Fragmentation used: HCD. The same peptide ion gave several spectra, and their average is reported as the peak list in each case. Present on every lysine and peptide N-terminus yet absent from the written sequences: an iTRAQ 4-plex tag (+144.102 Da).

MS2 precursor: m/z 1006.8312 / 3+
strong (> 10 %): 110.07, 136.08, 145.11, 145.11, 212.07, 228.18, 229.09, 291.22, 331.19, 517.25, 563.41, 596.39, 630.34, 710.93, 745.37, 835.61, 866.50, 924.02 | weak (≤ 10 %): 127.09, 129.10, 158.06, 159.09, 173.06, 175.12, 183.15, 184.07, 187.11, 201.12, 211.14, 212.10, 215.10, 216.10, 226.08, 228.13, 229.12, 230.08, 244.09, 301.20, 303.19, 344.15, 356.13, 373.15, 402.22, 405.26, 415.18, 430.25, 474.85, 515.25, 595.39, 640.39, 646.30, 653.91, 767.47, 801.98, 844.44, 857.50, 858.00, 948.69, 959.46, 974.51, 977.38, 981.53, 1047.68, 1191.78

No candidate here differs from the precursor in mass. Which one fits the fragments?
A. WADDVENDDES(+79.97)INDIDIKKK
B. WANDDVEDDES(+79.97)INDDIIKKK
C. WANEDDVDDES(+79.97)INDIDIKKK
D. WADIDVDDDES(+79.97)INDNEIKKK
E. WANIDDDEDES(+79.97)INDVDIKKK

(D)
Counting the matched b and y ions gives 8 for A, 7 for B, 7 for C, 17 for D and 7 for E.

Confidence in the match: near certain, 99%
Identified fragments:
145.11 whole tag
159.09 imm. W
187.11 int DV-CO
201.12 int DI-CO
215.10 int DV
216.10 int NE-CO
226.08 int NE-H2O
228.13 int IN
229.12 int DI
230.08 int ND
244.09 int NE
291.22 y1
303.19 a1
331.19 b1
344.15 int DID
402.22 b2
415.18 int ADID
474.85 y4^2
517.25 b3
563.41 y2
596.39 y6^2
630.34 b4
653.91 y7^2
710.93 y8^2
745.37 b5
767.47 y9^2
801.98 y10-H3PO4^2
835.61 y3
844.44 b6
866.50 y11-H3PO4^2
924.02 y12-H3PO4^2
948.69 y4
959.46 b7
981.53 y13-H3PO4^2
1191.78 y6